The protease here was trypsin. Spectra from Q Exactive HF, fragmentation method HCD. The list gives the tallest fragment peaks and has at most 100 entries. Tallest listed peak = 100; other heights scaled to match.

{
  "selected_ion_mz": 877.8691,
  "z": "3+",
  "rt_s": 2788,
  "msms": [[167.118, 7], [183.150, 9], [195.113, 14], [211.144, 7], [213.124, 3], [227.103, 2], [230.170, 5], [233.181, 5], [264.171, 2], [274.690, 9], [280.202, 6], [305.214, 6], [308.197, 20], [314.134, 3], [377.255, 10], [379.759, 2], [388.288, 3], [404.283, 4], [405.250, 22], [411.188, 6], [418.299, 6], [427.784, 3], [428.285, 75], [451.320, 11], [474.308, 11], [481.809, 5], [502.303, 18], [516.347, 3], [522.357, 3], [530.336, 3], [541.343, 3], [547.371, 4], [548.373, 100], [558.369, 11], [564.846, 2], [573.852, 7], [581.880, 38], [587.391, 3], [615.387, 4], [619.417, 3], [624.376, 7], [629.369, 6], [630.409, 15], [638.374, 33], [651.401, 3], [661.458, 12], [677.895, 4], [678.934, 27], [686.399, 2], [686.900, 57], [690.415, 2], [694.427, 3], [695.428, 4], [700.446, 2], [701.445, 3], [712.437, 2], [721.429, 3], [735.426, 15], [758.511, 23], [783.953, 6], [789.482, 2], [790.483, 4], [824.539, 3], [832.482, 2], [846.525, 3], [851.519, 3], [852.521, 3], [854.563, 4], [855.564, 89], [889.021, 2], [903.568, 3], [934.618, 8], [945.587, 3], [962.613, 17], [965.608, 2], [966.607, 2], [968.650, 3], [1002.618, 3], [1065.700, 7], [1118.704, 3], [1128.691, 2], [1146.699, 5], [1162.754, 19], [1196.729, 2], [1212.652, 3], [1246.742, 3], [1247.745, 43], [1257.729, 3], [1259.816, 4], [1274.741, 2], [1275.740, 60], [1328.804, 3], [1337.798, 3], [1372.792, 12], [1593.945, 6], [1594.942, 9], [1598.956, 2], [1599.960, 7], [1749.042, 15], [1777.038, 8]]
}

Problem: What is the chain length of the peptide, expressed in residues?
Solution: 19 residues in total.

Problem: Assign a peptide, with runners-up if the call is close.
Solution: {"(+304.21)-PRPPPLPSEPPPPLPPLPK(+304.21)": "almost certain, 99%"}

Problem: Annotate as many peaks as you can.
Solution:
| m/z | ion |
|---|---|
| 167.12 | internal PP-CO |
| 183.15 | internal PL-CO |
| 195.11 | internal PP |
| 211.14 | internal PL |
| 227.10 | internal EP |
| 274.69 | y2++ |
| 305.21 | intact tag |
| 308.20 | internal PPL |
| 314.13 | internal PSE |
| 379.76 | y4++ |
| 405.25 | internal PPPL |
| 411.19 | internal PSEP |
| 428.29 | y5++ |
| 451.32 | y1+ |
| 481.81 | b6++ |
| 502.30 | internal PPPLP |
| 530.34 | b7++ |
| 541.34 | b2-NH3+ |
| 548.37 | y2+ |
| 558.37 | b2+ |
| 564.85 | b8-H2O++ |
| 573.85 | b8++ |
| 581.88 | y8++ |
| 615.39 | internal PPLPPL |
| 629.37 | b9-H2O++ |
| 630.41 | y9++ |
| 638.37 | b9++ |
| 661.46 | y3+ |
| 677.90 | b10-H2O++ |
| 678.93 | y10++ |
| 686.90 | b10++ |
| 735.43 | b11++ |
| 758.51 | y4+ |
| 783.95 | b12++ |
| 832.48 | b13++ |
| 855.56 | y5+ |
| 889.02 | b14++ |
| 934.62 | a6+ |
| 945.59 | b6-NH3+ |
| 962.61 | b6+ |
| 968.65 | y6+ |
| 1065.70 | y7+ |
| 1118.70 | a8+ |
| 1128.69 | b8-H2O+ |
| 1146.70 | b8+ |
| 1162.75 | y8+ |
| 1247.75 | a9+ |
| 1257.73 | b9-H2O+ |
| 1259.82 | y9+ |
| 1275.74 | b9+ |
| 1372.79 | b10+ |
| 1749.04 | a14+ |
| 1777.04 | b14+ |

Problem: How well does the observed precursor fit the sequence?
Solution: Error in ppm: +1.7 (calculated m/z 877.8676).

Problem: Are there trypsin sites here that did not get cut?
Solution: Missed cleavages: none.

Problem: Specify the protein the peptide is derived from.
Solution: Cyclin-T1 (CCNT1, O60563), residues 708 to 726.